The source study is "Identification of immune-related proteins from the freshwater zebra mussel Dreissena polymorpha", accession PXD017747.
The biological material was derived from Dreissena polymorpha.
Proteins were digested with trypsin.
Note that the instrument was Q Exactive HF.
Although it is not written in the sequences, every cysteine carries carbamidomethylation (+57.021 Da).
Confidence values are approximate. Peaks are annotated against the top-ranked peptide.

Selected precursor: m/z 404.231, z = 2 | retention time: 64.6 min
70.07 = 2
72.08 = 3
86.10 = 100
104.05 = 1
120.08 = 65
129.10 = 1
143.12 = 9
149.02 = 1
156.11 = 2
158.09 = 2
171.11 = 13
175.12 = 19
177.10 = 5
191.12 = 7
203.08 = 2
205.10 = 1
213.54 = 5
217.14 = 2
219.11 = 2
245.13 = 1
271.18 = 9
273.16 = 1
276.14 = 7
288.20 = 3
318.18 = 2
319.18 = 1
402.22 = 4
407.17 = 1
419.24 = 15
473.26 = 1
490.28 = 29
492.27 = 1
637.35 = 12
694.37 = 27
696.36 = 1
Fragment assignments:
  86.10 L/I immonium
  104.05 M immonium
  120.08 F immonium
  143.12 a2
  158.09 y1-NH3
  171.11 b2
  175.12 y1
  177.10 internal-GF-CO
  191.12 internal-FA-CO
  203.08 internal-AM
  205.10 internal-GF
  217.14 internal-ML-CO
  219.11 internal-FA
  245.13 internal-ML
  271.18 y2-NH3
  276.14 internal-GFA
  288.20 y2
  318.18 b3
  319.18 y5^2
  402.22 y3-NH3
  407.17 internal-GFAM
  419.24 y3
  473.26 y4-NH3
  490.28 y4
  637.35 y5
  694.37 y6
Putative peptide: LGFAMLR
How sure: 99%
Modifications: none | Monoisotopic mass: 806.4473 Da | Matched intensity: 95% | Residues the ladder does not order: none